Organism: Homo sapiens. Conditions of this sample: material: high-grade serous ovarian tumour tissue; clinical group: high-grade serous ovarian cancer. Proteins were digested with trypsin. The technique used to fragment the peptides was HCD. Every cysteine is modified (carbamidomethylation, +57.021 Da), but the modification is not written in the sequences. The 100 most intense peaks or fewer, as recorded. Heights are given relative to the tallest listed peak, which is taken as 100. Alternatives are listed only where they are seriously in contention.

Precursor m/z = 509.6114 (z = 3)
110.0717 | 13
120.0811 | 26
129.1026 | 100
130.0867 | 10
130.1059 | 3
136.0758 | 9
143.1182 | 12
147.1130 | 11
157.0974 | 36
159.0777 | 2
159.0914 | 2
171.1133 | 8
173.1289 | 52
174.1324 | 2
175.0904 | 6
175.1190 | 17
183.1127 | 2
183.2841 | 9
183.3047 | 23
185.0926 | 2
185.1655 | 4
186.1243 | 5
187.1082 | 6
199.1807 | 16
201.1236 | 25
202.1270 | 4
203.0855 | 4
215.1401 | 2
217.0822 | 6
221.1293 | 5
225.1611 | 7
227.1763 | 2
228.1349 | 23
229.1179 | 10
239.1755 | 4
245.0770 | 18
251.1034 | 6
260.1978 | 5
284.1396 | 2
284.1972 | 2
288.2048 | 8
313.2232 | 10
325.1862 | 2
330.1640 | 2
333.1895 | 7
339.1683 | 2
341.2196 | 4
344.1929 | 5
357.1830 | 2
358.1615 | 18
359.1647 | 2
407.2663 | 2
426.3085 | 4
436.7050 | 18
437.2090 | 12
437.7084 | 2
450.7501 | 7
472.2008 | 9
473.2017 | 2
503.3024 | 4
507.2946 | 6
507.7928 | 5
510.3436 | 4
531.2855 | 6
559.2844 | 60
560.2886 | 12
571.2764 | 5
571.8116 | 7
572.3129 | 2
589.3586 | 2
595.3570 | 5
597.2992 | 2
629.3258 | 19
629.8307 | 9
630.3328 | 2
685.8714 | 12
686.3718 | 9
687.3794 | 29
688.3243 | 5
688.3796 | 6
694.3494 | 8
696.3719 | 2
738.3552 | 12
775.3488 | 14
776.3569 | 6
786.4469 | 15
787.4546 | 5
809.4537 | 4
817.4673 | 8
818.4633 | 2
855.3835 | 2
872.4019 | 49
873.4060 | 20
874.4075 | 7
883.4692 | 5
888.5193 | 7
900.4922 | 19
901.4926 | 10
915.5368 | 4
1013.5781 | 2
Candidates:
* [Carbamyl]-IIDELNVKPEGTR - very strong
Molecular formula: C65H111N19O23
Calculated monoisotopic mass: 1525.8100 Da
Bond coverage: 10 of 12
From protein: Collagen alpha-3(VI) chain (COL6A3, P12111)
Organism: Homo sapiens
Measured neutral mass: 1525.812 Da
Assignments: 175.1190: y_1; 333.1895: y_3; 559.2844: y_5; 687.3794: y_6; 344.1929: y_6^2; 786.4469: y_7; 900.4922: y_8; 450.7501: y_8^2; 1013.5781: y_9; 507.2946: y_9^2; 571.8116: y_10^2; 629.3258: y_11^2; 685.8714: y_12^2; 157.0974: b_1; 883.4692: y_8-NH3; 129.1026: a_1; 358.1615: internal IDE; 472.2008: internal DELN; 130.1059: a_1 isotope; 359.1647: internal IDE isotope; 473.2017: internal DELN isotope; 507.7928: y_9^2 isotope; 560.2886: y_5 isotope; 572.3129: y_10^2 isotope; 629.8307: y_11^2 isotope; 630.3328: y_11^2 2nd isotope; 686.3718: y_12^2 isotope; 688.3796: y_6 isotope; 787.4546: y_7 isotope; 901.4926: y_8 isotope